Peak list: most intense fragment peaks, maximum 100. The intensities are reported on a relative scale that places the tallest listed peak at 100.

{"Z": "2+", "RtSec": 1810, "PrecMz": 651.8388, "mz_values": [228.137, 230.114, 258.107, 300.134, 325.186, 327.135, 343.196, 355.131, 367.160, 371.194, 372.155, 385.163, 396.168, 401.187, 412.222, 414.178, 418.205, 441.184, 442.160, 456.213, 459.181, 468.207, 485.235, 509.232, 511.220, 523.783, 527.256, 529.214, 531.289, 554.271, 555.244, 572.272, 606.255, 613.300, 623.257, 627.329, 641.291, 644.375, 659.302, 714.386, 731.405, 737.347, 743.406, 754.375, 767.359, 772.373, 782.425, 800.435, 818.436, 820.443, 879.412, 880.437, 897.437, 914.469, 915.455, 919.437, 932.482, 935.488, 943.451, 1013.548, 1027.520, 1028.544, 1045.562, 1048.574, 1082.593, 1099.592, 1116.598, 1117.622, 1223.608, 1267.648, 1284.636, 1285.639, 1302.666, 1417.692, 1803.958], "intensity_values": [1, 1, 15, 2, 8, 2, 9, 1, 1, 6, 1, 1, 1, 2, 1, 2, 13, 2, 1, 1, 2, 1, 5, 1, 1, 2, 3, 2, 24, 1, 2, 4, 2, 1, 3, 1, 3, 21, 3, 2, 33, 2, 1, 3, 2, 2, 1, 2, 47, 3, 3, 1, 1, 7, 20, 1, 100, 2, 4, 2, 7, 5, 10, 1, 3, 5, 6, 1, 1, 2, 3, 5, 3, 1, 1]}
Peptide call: ADAINSSILNER
How sure: 0.99
Modified residues: none
Chemical formula: C53H91N17O21
Intensity explained: 78%
Bond coverage: 8 of 11
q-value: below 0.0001
Protein match: Phosphate-selective porin O and P (SAMN05444388_11164, A0A1M7EWZ4)
Order not shown by the fragments: A1-D2, N10-R12
Peak labels:
418.205	y3
531.289	y4
644.375	y5
731.405	y6
818.436	y7
932.482	y8
1045.562	y9
1116.598	y10
258.107	b3
371.194	b4
485.235	b5
572.272	b6
659.302	b7
772.373	b8
714.386	y6-17
800.435	y7-18
914.469	y8-18
915.455	y8-17
1028.544	y9-17
1099.592	y10-17
468.207	b5-17
555.244	b6-17
641.291	b7-18
754.375	b8-18
230.114	a3
343.196	a4
1302.666	precursor

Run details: Origin (species): Flavobacterium johnsoniae. The sample was digested using trypsin. Run on timsTOF Pro.